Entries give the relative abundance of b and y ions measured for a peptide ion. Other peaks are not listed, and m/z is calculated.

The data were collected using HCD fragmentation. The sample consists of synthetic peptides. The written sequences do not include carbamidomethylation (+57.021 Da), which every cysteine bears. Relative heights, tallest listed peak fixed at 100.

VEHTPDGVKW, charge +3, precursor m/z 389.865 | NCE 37
183.592 (5.4%) (b3²⁺)
205.097 (29.5%) (y1)
333.192 (100.0%) (y2)
340.156 (5.9%) (b6²⁺)
366.177 (68.3%) (b3)
432.261 (3.1%) (y3)
467.225 (19.0%) (b4)
470.238 (14.5%) (y8²⁺)
489.282 (22.1%) (y4)
604.309 (15.3%) (y5)
701.362 (21.2%) (y6)
736.326 (7.4%) (b7)
802.409 (7.8%) (y7)

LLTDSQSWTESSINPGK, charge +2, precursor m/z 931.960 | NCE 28
147.113 (13.2%) (y1)
227.175 (33.6%) (b2)
301.187 (100.0%) (y3)
415.230 (45.8%) (y4)
615.346 (10.1%) (y6)
658.341 (13.1%) (b6)
702.378 (27.8%) (y7)
831.421 (26.1%) (y8)
1118.548 (38.6%) (y10)
1205.580 (50.9%) (y11)
1333.638 (12.8%) (y12)
1420.670 (26.2%) (y13)
1535.697 (13.8%) (y14)
1636.745 (26.3%) (y15)

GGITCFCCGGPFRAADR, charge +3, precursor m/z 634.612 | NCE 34
175.119 (53.7%) (y1)
181.095 (1.6%) (y3²⁺)
228.134 (11.4%) (b3)
329.182 (11.7%) (b4)
361.183 (3.6%) (y3)
432.220 (5.9%) (y4)
445.236 (3.4%) (y8²⁺)
473.746 (12.1%) (y9²⁺)
553.762 (17.8%) (y10²⁺)
633.777 (57.2%) (y11²⁺)
707.311 (99.4%) (y12²⁺)
787.326 (95.0%) (y13²⁺)
837.850 (100.0%) (y14²⁺)

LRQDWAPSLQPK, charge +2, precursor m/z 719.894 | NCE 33
147.113 (12.2%) (y1)
244.166 (100.0%) (y2)
270.192 (3.2%) (b2)
372.224 (3.0%) (y3)
385.701 (2.9%) (b6²⁺)
398.251 (2.2%) (b3)
434.227 (2.9%) (b7²⁺)
477.743 (3.5%) (b8²⁺)
485.308 (1.2%) (y4)
513.278 (23.4%) (b4)
534.285 (1.0%) (b9²⁺)
572.340 (1.1%) (y5)
598.315 (1.0%) (b10²⁺)
646.841 (0.8%) (b11²⁺)
663.352 (1.0%) (y11²⁺)
669.393 (9.5%) (y6)
699.357 (13.1%) (b5)
740.430 (2.9%) (y7)
770.394 (31.5%) (b6)
867.447 (0.6%) (b7)
926.509 (6.0%) (y8)
954.479 (11.9%) (b8)
1041.536 (1.1%) (y9)
1067.563 (18.4%) (b9)
1169.595 (1.4%) (y10)
1195.622 (53.6%) (b10)

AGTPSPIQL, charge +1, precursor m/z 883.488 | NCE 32
230.114 (5.8%) (b3)
260.160 (45.0%) (y2)
373.245 (6.5%) (y3)
414.198 (6.5%) (b5)
470.297 (100.0%) (y4)
511.251 (4.6%) (b6)
557.329 (11.0%) (y5)
624.335 (13.2%) (b7)
654.382 (60.9%) (y6)
752.394 (5.4%) (b8)
755.430 (7.5%) (y7)

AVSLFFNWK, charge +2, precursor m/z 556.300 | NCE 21
147.113 (1.7%) (y1)
171.113 (33.9%) (b2)
258.145 (11.4%) (b3)
333.192 (2.0%) (y2)
371.190 (0.9%) (y5²⁺)
371.229 (3.5%) (b4)
427.732 (1.1%) (y6²⁺)
447.235 (4.5%) (y3)
471.248 (9.7%) (y7²⁺)
518.297 (3.1%) (b5)
520.782 (2.0%) (y8²⁺)
594.303 (16.1%) (y4)
665.366 (0.9%) (b6)
741.372 (42.2%) (y5)
854.456 (13.4%) (y6)
941.488 (100.0%) (y7)
965.488 (0.5%) (b8)
1040.556 (0.3%) (y8)

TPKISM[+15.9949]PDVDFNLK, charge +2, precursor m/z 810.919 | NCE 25
147.113 (8.5%) (y1)
260.197 (17.5%) (y2)
327.203 (29.0%) (b3)
374.240 (6.6%) (y3)
440.287 (49.7%) (b4)
521.308 (32.6%) (y4)
527.319 (5.7%) (b5)
674.354 (28.9%) (b6)
711.869 (100.0%) (y12²⁺)
735.404 (7.2%) (y6)
737.866 (7.6%) (b13²⁺)
760.395 (17.5%) (y13²⁺)
947.483 (52.5%) (y8)
1100.529 (18.6%) (b10)
1181.551 (50.0%) (y10)
1294.635 (17.2%) (y11)

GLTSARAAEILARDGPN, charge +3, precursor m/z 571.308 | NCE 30
133.061 (11.3%) (y1)
171.113 (17.9%) (b2)
230.114 (8.6%) (y2)
272.160 (6.3%) (b3)
287.135 (1.7%) (y3)
315.154 (0.9%) (y6²⁺)
364.706 (1.5%) (b8²⁺)
371.696 (6.7%) (y7²⁺)
402.162 (1.4%) (y4)
428.238 (2.7%) (y8²⁺)
429.227 (5.4%) (b9²⁺)
430.230 (0.6%) (b5)
485.769 (3.8%) (b10²⁺)
558.263 (11.4%) (y5)
577.830 (1.3%) (b12²⁺)
629.300 (63.8%) (y6)
641.847 (3.3%) (y12²⁺)
655.881 (5.2%) (b13²⁺)
657.368 (3.6%) (b7)
677.365 (13.0%) (y13²⁺)
713.394 (7.4%) (b14²⁺)
720.881 (39.5%) (y14²⁺)
728.405 (5.3%) (b8)
741.905 (15.0%) (b15²⁺)
742.384 (55.0%) (y7)
771.405 (100.0%) (y15²⁺)
790.431 (1.4%) (b16²⁺)
855.468 (9.6%) (y8)
857.448 (45.8%) (b9)
970.532 (21.5%) (b10)
984.511 (3.7%) (y9)
1083.616 (1.1%) (b11)

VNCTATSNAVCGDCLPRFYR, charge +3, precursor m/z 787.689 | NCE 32
175.119 (15.8%) (y1)
214.119 (38.1%) (b2)
338.182 (5.0%) (y2)
369.706 (4.6%) (y5²⁺)
374.149 (20.9%) (b3)
506.263 (34.0%) (y7²⁺)
592.287 (7.7%) (y9²⁺)
672.303 (26.5%) (y10²⁺)
721.837 (45.9%) (y11²⁺)
738.405 (4.6%) (y5)
757.356 (43.7%) (y12²⁺)
814.377 (29.4%) (y13²⁺)
857.893 (59.9%) (y14²⁺)
908.417 (100.0%) (y15²⁺)
943.935 (92.5%) (y16²⁺)
994.459 (69.5%) (y17²⁺)
1011.519 (23.4%) (y7)
1074.475 (55.6%) (y18²⁺)

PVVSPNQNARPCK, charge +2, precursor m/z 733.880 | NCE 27
197.128 (61.6%) (b2)
296.197 (44.2%) (b3)
383.229 (41.3%) (b4)
404.196 (17.1%) (y3)
542.769 (36.7%) (y9²⁺)
586.285 (69.8%) (y10²⁺)
635.820 (84.4%) (y11²⁺)
685.354 (13.9%) (y12²⁺)
1063.564 (20.5%) (b10)
1084.532 (100.0%) (y9)
1171.564 (70.2%) (y10)
1270.632 (35.1%) (y11)